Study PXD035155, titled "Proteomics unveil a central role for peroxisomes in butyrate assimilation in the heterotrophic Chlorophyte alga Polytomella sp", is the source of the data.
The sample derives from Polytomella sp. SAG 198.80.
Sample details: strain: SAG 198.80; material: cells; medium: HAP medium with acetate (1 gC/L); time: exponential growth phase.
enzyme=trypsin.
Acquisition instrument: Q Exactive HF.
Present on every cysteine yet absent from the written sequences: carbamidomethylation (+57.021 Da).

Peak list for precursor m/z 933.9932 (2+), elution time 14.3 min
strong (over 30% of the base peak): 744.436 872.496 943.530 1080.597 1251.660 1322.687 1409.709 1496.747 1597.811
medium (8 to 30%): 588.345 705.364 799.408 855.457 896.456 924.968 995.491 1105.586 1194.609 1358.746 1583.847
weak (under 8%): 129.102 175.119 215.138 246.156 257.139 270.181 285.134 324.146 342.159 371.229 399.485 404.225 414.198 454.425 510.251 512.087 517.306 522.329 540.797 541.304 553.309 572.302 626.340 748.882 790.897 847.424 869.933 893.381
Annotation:
175.12	y1
246.16	y2
404.23	y4
517.31	y5
588.35	y6
744.44	y8
872.50	y9
943.53	y10
1080.60	y11
540.80	y11^2
1251.66	y13
626.34	y13^2
1322.69	y14
1409.71	y15
705.36	y15^2
1496.75	y16
748.88	y16^2
1597.81	y17
799.41	y17^2
270.18	b3
371.23	b4
995.49	b11
855.46	y9-NH3
790.90	y17-NH3^2
847.42	y18-NH3^2
129.10	a2
215.14	IT internal
541.30	y11^2 isotope
Matches:
- GVITSSAGNHAQGVALSAAR, probability 0.99
Modifications: none; Chemical formula: C77H131N27O27; Calculated mass: 1865.9708 Da; Cleavages seen: 14 of 19; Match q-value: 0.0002